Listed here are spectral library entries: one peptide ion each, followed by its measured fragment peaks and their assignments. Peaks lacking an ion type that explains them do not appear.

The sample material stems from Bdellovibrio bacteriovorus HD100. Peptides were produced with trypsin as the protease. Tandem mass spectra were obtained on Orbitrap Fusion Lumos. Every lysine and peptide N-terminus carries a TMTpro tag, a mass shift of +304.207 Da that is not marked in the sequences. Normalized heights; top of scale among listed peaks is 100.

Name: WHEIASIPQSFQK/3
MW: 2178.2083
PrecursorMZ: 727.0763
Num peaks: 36
198.1235 4 internal PQ-CO
226.1181 15 internal PQ
243.1332 2 internal EI
295.1394 5 internal PQS-H2O
305.2142 5 cleaved tag
313.1496 9 internal PQS
314.6793 25 b2++
379.2004 100 b3++
435.7424 38 b4++
451.3189 29 y1
471.2609 33 b5++
491.2922 9 b1
505.7714 76 b6-H2O++
511.2860 6 y6-NH3++
514.7765 18 b6++
519.7977 21 y6++
579.3773 20 y2
600.3561 3 a2
628.3511 15 b2
729.3985 2 a3
757.3939 20 b3
796.4531 2 y4-NH3
813.4771 27 y4
842.4831 2 a4
870.4769 11 b4
924.5100 4 y5-NH3
941.5190 16 b5
1000.5532 2 a6
1010.5366 19 b6-H2O
1020.5789 2 y6-H2O
1021.5656 2 y6-NH3
1028.5461 12 b6
1038.5884 38 y6
1113.6313 3 a7
1123.6196 9 b7-H2O
1141.6284 3 b7
Certainty: 99%

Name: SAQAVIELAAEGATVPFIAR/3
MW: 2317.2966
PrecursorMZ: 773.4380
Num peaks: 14
243.1336 27 internal IE
586.3337 13 y5-NH3
591.3409 25 b3
603.3602 57 y5
662.3788 78 b4
702.4333 20 y6
761.4467 100 b5
803.4738 23 y7
931.5347 63 y9
1003.5726 35 b7
1060.5797 24 y10
1131.6136 24 y11
1202.6548 14 y12
1203.6545 17 y12 isotope
Certainty: 99%